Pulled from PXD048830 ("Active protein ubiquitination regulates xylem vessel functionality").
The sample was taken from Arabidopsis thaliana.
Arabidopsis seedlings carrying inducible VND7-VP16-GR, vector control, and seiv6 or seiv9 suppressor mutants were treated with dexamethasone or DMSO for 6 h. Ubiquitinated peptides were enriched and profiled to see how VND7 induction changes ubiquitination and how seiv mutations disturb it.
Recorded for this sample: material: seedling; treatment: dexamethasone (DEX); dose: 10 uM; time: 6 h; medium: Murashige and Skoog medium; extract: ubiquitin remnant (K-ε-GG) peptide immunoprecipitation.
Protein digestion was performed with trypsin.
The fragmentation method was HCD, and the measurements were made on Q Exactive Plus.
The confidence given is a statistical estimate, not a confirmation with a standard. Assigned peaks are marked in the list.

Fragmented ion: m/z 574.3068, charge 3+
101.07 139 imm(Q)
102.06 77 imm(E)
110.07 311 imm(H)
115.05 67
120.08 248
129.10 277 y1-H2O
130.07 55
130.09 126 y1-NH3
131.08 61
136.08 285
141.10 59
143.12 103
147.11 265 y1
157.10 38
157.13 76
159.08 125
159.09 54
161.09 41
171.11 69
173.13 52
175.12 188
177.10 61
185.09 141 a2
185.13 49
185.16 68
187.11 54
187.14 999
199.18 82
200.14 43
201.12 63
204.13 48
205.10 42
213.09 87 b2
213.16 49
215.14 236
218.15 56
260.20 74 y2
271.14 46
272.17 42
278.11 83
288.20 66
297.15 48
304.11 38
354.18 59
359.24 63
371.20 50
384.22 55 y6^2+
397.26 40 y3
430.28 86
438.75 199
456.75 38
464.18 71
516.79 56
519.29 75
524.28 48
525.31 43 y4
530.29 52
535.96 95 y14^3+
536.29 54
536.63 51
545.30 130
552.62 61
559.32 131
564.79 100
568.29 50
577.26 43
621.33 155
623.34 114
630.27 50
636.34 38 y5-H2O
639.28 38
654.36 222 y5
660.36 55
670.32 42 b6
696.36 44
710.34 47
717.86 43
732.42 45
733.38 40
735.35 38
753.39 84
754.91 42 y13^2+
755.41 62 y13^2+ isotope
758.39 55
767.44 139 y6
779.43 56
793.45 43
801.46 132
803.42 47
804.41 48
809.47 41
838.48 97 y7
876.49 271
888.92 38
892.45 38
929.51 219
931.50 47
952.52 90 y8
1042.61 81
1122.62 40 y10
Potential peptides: {"DPSGK[GG]AVNALEQHIK": "99%"}
Mods: a diglycine remnant of ubiquitin on K5 | Molecular formula: C73H121N23O25 | Theoretical neutral mass: 1719.8904 Da | Precursor error: +4.7 ppm | Matched intensity: 26% | Cleavages seen: 12 of 14 | Observed mass: 1719.899 Da | Order taken from the database: S3-K5